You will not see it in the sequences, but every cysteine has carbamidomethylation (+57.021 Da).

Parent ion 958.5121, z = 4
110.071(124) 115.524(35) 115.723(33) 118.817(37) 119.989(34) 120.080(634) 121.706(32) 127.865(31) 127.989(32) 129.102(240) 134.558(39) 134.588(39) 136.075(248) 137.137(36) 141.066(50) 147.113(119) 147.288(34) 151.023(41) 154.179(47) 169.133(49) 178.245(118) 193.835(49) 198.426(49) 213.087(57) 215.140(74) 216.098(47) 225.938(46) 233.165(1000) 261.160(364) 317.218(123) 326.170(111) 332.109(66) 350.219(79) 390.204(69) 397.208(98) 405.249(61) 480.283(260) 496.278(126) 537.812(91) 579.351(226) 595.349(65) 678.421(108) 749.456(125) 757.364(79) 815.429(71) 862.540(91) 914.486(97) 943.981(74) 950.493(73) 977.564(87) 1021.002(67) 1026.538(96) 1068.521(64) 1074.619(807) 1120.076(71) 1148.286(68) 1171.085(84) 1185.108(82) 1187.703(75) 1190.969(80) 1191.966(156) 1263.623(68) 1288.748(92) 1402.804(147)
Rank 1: FIESDLNNAEKYIVHLVSNNKNTLPDLAVVYGLK
ID confidence: high
Calculated monoisotopic mass: 3830.0254 Da; Precursor mass error: -1.6 ppm; Backbone bonds with an ion: 15 of 33; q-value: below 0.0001; Order not shown by the fragments: F1-I2, S4-L16, V17-K21, G32-L33
Peak labels:
mz,ion
147.113,y1
317.218,y3
480.283,y4
579.351,y5
678.421,y6
749.456,y7
862.540,y8
977.564,y9
1074.619,y10
537.812,y10++
1187.703,y11
1288.748,y12
1402.804,y13
1190.969,y32+++
261.160,b2
390.204,b3
943.981,b16++
129.102,y1-H2O
1263.623,b22-NH3++
233.165,a2
213.087,internal PD
215.140,internal TL
216.098,internal NT
326.170,internal LPD
332.109,internal ESD
350.219,internal IVH
397.208,internal PDLA
405.249,internal KYI
496.278,internal PDLAV
595.349,internal PDLAVV
110.071,imm(H)
120.080,imm(F)
136.075,imm(Y)

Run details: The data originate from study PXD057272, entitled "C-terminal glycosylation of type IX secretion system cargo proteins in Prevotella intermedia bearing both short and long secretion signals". The material is from Prevotella intermedia ATCC 25611 = DSM 20706. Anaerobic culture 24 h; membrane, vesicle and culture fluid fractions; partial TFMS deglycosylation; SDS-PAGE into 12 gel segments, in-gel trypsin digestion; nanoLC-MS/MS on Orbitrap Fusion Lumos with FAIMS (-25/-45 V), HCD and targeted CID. Proteins were digested with trypsin. The instrument in this experiment was Orbitrap Fusion Lumos.